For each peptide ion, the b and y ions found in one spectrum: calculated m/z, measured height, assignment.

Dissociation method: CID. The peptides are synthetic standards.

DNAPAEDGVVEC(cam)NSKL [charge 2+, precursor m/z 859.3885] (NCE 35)
260.197 20 y_2
301.114 50 b_3
347.229 30 y_3
461.272 40 y_4
469.204 40 b_5
503.255 10 y_9²⁺
598.247 60 b_6
621.302 310 y_5
709.335 999 y_13²⁺
713.274 60 b_7
744.854 609 y_14²⁺
750.345 659 y_6
770.295 30 b_8
793.841 250 b_15²⁺
801.875 180 y_15²⁺
849.413 440 y_7
869.364 80 b_9
948.482 50 y_8
968.432 320 b_10
1005.503 190 y_9
1097.475 180 b_11
1120.530 180 y_10
1249.573 110 y_11
1257.505 50 b_12
1320.610 30 y_12
1371.548 60 b_13
1417.663 250 y_13
1458.580 80 b_14
1488.700 10 y_14

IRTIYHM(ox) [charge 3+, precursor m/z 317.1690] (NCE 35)
166.053 42 y_1
186.124 62 b_3²⁺
233.591 104 y_3²⁺
242.666 104 b_4²⁺
270.192 125 b_2
290.133 62 y_4²⁺
303.112 83 y_2
340.657 42 y_5²⁺
371.240 166 b_3
392.727 83 b_6²⁺
418.708 458 y_6²⁺
466.175 999 y_3
484.324 42 b_4

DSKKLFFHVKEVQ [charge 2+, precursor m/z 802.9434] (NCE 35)
459.256 20 b_4
503.282 90 y_4
551.806 30 b_9²⁺
572.340 50 b_5
602.351 50 y_5
615.853 30 b_10²⁺
637.866 80 y_10²⁺
680.375 80 b_11²⁺
701.914 60 y_11²⁺
719.409 70 b_6
729.909 999 b_12²⁺
739.410 130 y_6
745.430 290 y_12²⁺
866.477 70 b_7
886.478 110 y_7
1003.536 60 b_8
1033.547 130 y_8
1102.604 140 b_9
1146.631 100 y_9
1230.699 70 b_10
1274.726 40 y_10
1359.742 30 b_11
1458.810 30 b_12

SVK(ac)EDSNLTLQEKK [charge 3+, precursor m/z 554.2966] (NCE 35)
187.108 30 b_2
275.208 10 y_2
357.213 50 b_3
486.256 10 b_4
530.803 20 y_9²⁺
588.317 40 y_10²⁺
652.838 260 y_11²⁺
693.841 10 b_12²⁺
737.891 999 y_12²⁺

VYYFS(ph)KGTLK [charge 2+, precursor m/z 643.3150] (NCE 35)
260.197 310 y_2
263.139 260 b_2
273.684 60 y_5²⁺
357.183 20 y_6²⁺
361.245 80 y_3
418.266 280 y_4
426.202 250 b_3
430.717 90 y_7²⁺
434.686 120 b_6²⁺
463.196 999 b_7²⁺
512.249 889 y_8²⁺
513.720 70 b_8²⁺
546.361 250 y_5
573.271 70 b_4
713.359 150 y_6
860.428 190 y_7
868.364 40 b_6
925.386 709 b_7
1023.491 420 y_8
1026.433 70 b_8
1139.517 140 b_9

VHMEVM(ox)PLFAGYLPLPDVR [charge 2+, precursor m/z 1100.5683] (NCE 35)
368.175 50 b_3
486.267 180 y_4
497.218 110 b_4
550.767 10 b_9²⁺
550.809 10 y_10²⁺
596.286 170 b_5
599.351 30 y_5
680.885 30 y_12²⁺
696.404 799 y_6
729.411 20 y_13²⁺
743.321 410 b_6
802.929 20 y_14²⁺
809.488 260 y_7
840.374 30 b_7
857.938 10 b_15²⁺
906.465 30 b_16²⁺
953.458 150 b_8
972.551 120 y_8
982.505 90 y_17²⁺
1013.512 20 b_18²⁺
1029.573 390 y_9
1051.034 170 y_18²⁺
1171.564 210 b_10
1228.585 40 b_11
1247.678 210 y_11
1360.762 40 y_12
1391.649 190 b_12
1457.815 999 y_13
1504.733 549 b_13
1601.786 20 b_14
1604.850 310 y_14
1703.919 100 y_15
1714.870 200 b_15
1832.962 80 y_16
1926.949 120 b_17
1964.002 80 y_17

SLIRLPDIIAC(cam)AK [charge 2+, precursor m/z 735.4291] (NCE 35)
218.150 50 y_2
378.181 240 y_3
449.218 360 y_4
454.782 60 b_8²⁺
470.309 170 b_4
511.324 70 b_9²⁺
546.842 110 b_10²⁺
562.302 160 y_5
578.829 60 y_10²⁺
583.393 120 b_5
626.858 30 b_11²⁺
635.371 80 y_11²⁺
662.376 30 b_12²⁺
675.386 759 y_6
680.445 40 b_6
790.413 20 y_7
795.472 999 b_7
887.466 300 y_8
908.556 549 b_8
1000.550 120 y_9
1021.640 539 b_9
1092.678 519 b_10
1156.651 20 y_10
1252.708 220 b_11
1269.735 10 y_11
1323.745 260 b_12

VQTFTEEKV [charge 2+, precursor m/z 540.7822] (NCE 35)
228.134 270 b_2
246.181 50 y_2
303.161 10 y_5²⁺
329.182 90 b_3
375.224 70 y_3
376.695 50 y_6²⁺
427.219 80 y_7²⁺
476.250 80 b_4
482.243 210 b_8²⁺
491.248 120 y_8²⁺
504.266 110 y_4
577.298 40 b_5
605.314 240 y_5
706.341 70 b_6
752.383 210 y_6
835.383 150 b_7
853.430 999 y_7
963.478 50 b_8
981.489 20 y_8

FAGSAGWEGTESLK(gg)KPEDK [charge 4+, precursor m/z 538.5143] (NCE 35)
219.113 100 b_2
244.621 10 y_4²⁺
262.140 30 y_2
276.134 10 b_3
363.166 20 b_4
391.182 20 y_3
429.738 20 y_6²⁺
430.230 30 y_10³⁺
434.203 30 b_5
449.237 60 y_11³⁺
486.280 220 y_7²⁺
488.235 40 y_4
491.225 80 b_6
492.251 60 y_12³⁺
529.796 130 y_8²⁺
554.277 50 y_13³⁺
555.274 20 b_15³⁺
573.285 50 y_14³⁺
587.625 50 b_16³⁺
594.317 50 y_9²⁺
596.964 110 y_15³⁺
616.330 20 y_5
625.974 60 y_16³⁺
630.639 60 b_17³⁺
644.841 999 y_10²⁺
668.981 190 b_18³⁺
673.352 549 y_11²⁺
677.304 90 b_7
737.873 210 y_12²⁺
806.347 20 b_8
830.912 40 y_13²⁺
859.423 80 y_14²⁺
894.942 30 y_15²⁺